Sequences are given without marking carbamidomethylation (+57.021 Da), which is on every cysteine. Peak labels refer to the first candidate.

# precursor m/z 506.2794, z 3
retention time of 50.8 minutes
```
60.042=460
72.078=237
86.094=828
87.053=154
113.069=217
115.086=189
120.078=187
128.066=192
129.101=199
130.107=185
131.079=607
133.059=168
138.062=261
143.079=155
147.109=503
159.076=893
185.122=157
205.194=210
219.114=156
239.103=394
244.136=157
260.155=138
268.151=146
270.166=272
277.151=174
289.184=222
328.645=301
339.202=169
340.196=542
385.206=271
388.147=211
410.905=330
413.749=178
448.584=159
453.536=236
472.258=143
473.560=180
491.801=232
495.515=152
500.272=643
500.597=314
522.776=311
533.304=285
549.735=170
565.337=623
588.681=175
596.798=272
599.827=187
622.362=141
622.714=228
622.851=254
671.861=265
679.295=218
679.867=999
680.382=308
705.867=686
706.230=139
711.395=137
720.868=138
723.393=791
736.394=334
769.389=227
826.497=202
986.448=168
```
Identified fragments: 72.078 = imm V; 86.094 = imm L/I; 120.078 = imm F; 129.101 = y1-H2O; 131.079 = a2; 159.076 = b2; 289.184 = y3; 388.147 = b4; 413.749 = y8²⁺; 491.801 = y9²⁺; 500.272 = precursor-H2O³⁺; 500.597 = precursor-NH3³⁺; 565.337 = y10²⁺; 622.851 = y11²⁺; 679.867 = y12²⁺; 723.393 = y13²⁺; 826.497 = y8
Peptide matches:
1. ASNDFRPILVDAAK [high]
Formula: C67H109N19O21 | Theoretical neutral mass: 1515.8045 Da | Share of listed intensity explained: 41% | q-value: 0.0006 | Protein match: 26S proteasome non-ATPase regulatory subunit 10 (L484_004246, W9RCP0) | Measured neutral mass: 1515.816 Da | Residues the ladder does not order: P7-D11, A12-K14

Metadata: In terms of species, the sample is from Morus alba. Sample details: material: suspension culture cells; extract: total protein, phenol extraction, tryptic digest. Digestion: trypsin. MS2 spectra: CID, acquired on 6550 iFunnel Q-TOF LC/MS.